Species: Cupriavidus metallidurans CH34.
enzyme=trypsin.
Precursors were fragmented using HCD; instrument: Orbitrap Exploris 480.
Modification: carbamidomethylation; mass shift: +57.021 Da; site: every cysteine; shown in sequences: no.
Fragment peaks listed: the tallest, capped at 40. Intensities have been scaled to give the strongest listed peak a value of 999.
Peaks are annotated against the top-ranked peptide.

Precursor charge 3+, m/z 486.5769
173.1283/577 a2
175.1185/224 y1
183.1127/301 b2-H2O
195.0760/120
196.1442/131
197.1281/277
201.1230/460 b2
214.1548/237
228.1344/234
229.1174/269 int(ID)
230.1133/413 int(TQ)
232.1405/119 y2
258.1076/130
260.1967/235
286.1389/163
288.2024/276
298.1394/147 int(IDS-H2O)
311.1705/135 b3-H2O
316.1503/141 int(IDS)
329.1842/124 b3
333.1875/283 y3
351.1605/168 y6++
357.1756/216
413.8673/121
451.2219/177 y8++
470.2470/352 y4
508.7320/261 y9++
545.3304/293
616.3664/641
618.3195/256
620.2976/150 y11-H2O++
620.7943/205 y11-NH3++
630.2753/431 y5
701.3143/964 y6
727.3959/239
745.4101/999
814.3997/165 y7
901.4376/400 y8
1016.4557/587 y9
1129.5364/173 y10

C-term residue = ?
That is arginine (R).

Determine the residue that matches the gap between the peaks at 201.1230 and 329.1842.
Spacing 128.0612 -> glutamine (Q), residue mass 128.0586.

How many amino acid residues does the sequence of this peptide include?
Residue count: 13.

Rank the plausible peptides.
VTQIDSIACHTGR (very high)
Likely also present: AGVEAGEVIK, 2+, precursor 486.77. Ions: 228.1344 is b3; 260.1967 is y2; 357.1756 is b4; 545.3304 is y5; 616.3664 is y6; 745.4101 is y7